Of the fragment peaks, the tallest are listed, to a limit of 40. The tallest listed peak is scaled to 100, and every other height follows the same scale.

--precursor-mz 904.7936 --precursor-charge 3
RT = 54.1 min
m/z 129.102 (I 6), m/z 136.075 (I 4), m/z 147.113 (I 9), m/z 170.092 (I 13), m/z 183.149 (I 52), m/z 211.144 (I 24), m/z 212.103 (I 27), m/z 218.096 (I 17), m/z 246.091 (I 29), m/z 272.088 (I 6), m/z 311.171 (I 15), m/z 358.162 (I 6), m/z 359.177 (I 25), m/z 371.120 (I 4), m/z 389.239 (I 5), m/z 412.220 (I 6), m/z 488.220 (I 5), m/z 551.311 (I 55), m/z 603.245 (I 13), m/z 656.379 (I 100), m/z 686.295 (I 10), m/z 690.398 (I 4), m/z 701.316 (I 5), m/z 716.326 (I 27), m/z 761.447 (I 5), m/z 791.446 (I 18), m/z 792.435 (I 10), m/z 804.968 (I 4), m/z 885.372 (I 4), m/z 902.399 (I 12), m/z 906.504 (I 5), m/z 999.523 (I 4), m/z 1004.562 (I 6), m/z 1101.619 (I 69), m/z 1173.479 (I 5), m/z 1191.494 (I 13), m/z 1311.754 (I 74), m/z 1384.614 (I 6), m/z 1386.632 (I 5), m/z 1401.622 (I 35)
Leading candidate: NMIEDIGESDSPIPLPNVTSTILEK
Reliability: confident, 99%
Monoisotopic mass: 2711.3575 Da | Share of listed intensity explained: 91% | Backbone bonds with an ion: 15 of 24 | Protein match: SCF ubiquitin ligase complex protein SKP1a (fpaA, P52285) | Order taken from the database: N1-M2, G7-E8, S9-D10, P12-I13, P14-L15, N17-V18, S20-I22, L23-E24
Matched peaks:
m/z 129.102 (I 6) y1-H2O, m/z 136.075 (I 4) ?, m/z 147.113 (I 9) y1, m/z 170.092 (I 13) ?, m/z 183.149 (I 52) internal-PI-CO, m/z 211.144 (I 24) internal-PI, m/z 212.103 (I 27) internal-PN, m/z 218.096 (I 17) a2, m/z 246.091 (I 29) b2, m/z 272.088 (I 6) ?, m/z 311.171 (I 15) internal-PNV, m/z 358.162 (I 6) internal-IED, m/z 359.177 (I 25) b3, m/z 371.120 (I 4) ?, m/z 389.239 (I 5) y3, m/z 412.220 (I 6) internal-PNVT, m/z 488.220 (I 5) b4, m/z 551.311 (I 55) y10^2, m/z 603.245 (I 13) b5, m/z 656.379 (I 100) y12^2, m/z 686.295 (I 10) ?, m/z 690.398 (I 4) y6, m/z 701.316 (I 5) ?, m/z 716.326 (I 27) b6, m/z 761.447 (I 5) y14^2, m/z 791.446 (I 18) y7, m/z 792.435 (I 10) ?, m/z 804.968 (I 4) y15^2, m/z 885.372 (I 4) b8-NH3, m/z 902.399 (I 12) b8, m/z 906.504 (I 5) ?, m/z 999.523 (I 4) ?, m/z 1004.562 (I 6) y9, m/z 1101.619 (I 69) y10, m/z 1173.479 (I 5) b11-H2O, m/z 1191.494 (I 13) b11, m/z 1311.754 (I 74) y12, m/z 1384.614 (I 6) b13-NH3, m/z 1386.632 (I 5) ?, m/z 1401.622 (I 35) b13

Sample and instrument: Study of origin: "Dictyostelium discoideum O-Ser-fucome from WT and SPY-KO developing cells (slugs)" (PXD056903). Sample from Dictyostelium discoideum. O-fucosylated proteins of Dictyostelium discoideum slugs were captured by immunoprecipitation with anti-O-Ser-fucose antibodies. Wild-type AX3 was compared with a spy knockout lacking the O-fucosyltransferase, using three biological replicates with three technical replicates each. Anti-FOS antibody bead immunoprecipitation from CHAPS lysate, elution with methylfucoside in urea, reduction, alkylation, LysC/trypsin digestion, C18 cleanup; nanoLC 75 min gradient, Q Exactive Plus, stepped HCD, top 20. Conditions of this sample: strain: AX3; genotype: wild type; treatment: immunoprecipitation with anti-O-Ser-fucose antibody; extract: anti-FOS immunoprecipitate. Peptides were generated by digestion with trypsin. Setup: Q Exactive Plus, HCD.